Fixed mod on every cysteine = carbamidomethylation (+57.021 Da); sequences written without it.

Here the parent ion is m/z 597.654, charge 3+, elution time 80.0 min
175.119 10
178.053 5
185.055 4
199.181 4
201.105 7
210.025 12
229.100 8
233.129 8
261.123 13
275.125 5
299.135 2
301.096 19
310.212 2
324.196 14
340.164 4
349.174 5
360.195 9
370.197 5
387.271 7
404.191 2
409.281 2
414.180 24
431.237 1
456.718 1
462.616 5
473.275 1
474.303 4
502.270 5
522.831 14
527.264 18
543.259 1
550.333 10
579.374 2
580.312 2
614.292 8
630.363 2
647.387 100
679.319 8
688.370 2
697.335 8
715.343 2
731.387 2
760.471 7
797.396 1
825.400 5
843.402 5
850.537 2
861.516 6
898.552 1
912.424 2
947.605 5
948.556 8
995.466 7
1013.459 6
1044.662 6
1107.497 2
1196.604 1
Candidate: M[+15.9949]H[+15.9949]LLSTQSTIPYVLR [probable]
PTMs: oxidation on M1 and oxidation on H2; Elemental formula: C79H131N21O24S; Monoisotopic mass: 1789.9397 Da; Share of listed intensity explained: 64%; Taxon: Salmo salar; Neutral mass: 1789.940 Da
Annotation: 175.119 -> y1, 233.129 -> PY-28 internal, 261.123 -> PY internal, 301.096 -> b2, 324.196 -> y5^2+, 349.174 -> b6-18^2+, 387.271 -> y3, 414.180 -> b3, 456.718 -> b8-18^2+, 473.275 -> IPYV internal, 527.264 -> b4, 550.333 -> y4, 614.292 -> b5, 630.363 -> y5-17, 647.387 -> y5, 697.335 -> b6-18, 715.343 -> b6, 760.471 -> y6, 843.402 -> b7, 861.516 -> y7, 912.424 -> b8-18, 948.556 -> y8

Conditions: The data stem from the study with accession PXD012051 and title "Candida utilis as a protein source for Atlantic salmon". The sample comes from Salmo salar. Digestion was done with trypsin. Spectra were acquired on Q Exactive.